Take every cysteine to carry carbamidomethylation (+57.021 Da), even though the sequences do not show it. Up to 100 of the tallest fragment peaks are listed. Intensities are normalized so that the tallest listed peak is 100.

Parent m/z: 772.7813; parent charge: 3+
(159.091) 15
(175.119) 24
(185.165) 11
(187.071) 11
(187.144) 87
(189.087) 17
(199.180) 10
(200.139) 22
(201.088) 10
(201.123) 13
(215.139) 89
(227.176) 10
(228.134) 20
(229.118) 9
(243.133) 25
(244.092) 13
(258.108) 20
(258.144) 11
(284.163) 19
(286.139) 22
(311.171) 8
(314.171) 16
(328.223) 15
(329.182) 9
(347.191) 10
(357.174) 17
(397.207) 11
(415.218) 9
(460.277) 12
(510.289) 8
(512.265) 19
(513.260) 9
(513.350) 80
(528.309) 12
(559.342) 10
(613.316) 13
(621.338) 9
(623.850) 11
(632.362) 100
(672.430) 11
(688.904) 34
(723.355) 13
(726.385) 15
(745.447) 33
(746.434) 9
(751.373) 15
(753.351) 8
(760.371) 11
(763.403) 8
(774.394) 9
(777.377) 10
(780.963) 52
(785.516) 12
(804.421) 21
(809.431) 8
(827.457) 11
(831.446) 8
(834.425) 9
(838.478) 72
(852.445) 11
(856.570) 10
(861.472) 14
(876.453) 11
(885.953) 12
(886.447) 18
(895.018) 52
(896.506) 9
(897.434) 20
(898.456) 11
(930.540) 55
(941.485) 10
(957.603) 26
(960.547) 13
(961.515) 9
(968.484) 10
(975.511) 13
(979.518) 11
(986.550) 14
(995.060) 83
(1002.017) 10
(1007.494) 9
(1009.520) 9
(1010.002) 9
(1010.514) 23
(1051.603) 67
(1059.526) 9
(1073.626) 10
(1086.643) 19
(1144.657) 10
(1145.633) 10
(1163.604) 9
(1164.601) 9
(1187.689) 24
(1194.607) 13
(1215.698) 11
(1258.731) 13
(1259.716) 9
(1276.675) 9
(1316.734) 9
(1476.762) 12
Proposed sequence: TLIEALDAILPPSRPTDKPLR
P(correct): 99%
Competing matches: n/a
Modified residues: none
Elemental formula: C104H178N28O31
Bond coverage: 11 of 20
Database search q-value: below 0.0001
Source protein: Elongation factor 1-alpha (100114989, A0A7M7G2S6)
Protein positions: 227-247
Protein's organism: Nasonia vitripennis
Observed mass: 2315.322 Da
Order taken from the database: T1-L2, P11-D17, K18-L20
Fragment assignments:
y_11^2 632.362
b_2 215.139
a_2 187.144
y_18^2 995.060
y_4 513.350
y_15^2 838.478
y_19^2 1051.603
y_17^2 930.540
y_14^2 780.963
y_16^2 895.018
y_12^2 688.904
y_13^2 745.447
internal IE 243.133
y_1 175.119
internal IEA 314.171
b_3 328.223
y_18-17^2 986.550
internal LD-28 201.123
b_8 827.457
internal DA 187.071
y_11-17^2 623.850
internal EA 201.088
internal LI 227.176
internal LI-28 199.180
internal LD 229.118
b_13-18 1316.734
b_5-18 510.289

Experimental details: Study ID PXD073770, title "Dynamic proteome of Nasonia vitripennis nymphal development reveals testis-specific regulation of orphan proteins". Organism(s): Nasonia vitripennis. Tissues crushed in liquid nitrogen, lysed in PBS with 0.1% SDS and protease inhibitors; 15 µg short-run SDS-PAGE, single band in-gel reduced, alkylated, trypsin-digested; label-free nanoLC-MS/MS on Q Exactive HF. Protein digestion was performed with trypsin. Spectra from Q Exactive HF.